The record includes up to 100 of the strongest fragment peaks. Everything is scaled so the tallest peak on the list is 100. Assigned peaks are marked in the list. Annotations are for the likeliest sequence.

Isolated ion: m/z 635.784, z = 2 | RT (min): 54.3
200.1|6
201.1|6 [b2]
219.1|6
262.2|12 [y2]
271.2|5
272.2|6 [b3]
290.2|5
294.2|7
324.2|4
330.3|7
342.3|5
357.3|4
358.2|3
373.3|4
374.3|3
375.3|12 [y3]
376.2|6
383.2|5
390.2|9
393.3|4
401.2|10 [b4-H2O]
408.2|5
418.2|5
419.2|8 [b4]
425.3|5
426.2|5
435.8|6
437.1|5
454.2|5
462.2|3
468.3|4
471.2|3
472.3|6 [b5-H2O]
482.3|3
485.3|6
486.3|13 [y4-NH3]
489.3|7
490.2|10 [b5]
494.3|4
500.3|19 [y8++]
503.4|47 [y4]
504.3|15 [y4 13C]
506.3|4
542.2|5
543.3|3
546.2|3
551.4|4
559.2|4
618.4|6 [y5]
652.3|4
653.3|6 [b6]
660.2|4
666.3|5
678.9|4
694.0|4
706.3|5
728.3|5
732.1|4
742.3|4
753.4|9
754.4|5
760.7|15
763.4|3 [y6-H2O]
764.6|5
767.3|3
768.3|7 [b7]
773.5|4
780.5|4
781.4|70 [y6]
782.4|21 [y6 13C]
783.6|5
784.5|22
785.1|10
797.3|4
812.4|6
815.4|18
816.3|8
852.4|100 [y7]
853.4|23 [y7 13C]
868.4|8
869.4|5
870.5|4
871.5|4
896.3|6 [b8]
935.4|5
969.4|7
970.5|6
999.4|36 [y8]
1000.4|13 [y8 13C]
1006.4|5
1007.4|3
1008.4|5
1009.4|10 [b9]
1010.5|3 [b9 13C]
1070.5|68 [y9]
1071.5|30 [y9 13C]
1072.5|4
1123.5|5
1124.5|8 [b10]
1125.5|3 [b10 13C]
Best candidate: AQ(deam)AM(ox)AYDQIDK
Probability: 0.90
Not ruled out: AQAM(ox)AYDQIDK picked at isotope +1 0.05
Deamidation and a 13C precursor both add about 1 Da.
Molecular formula: C53H83N13O21S
Matched intensity: 60%
Backbone bonds with an ion: 9 of 10
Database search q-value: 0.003
From protein: Elongation factor Tu (tuf, Q6MJ00)
Residues: 42-52
Organism: Bdellovibrio bacteriovorus
Residues the ladder does not order: A1-Q2

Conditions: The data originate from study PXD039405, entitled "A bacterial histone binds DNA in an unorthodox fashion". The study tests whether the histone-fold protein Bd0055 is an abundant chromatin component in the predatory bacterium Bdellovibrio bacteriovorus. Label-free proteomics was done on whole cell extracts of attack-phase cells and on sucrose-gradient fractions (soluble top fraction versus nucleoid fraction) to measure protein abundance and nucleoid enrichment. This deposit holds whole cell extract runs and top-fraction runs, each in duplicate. Experimental condition: organism: Bdellovibrio bacteriovorus; material: cells; extract: sucrose gradient top fraction (soluble cytosolic proteins); method: LTQ Orbitrap Velos, CID, 120 min stepped gradient. The peptides come from proteins digested with trypsin. Fragment ions were generated by CID. Low-resolution MS/MS; allow 0.5 m/z on fragment masses.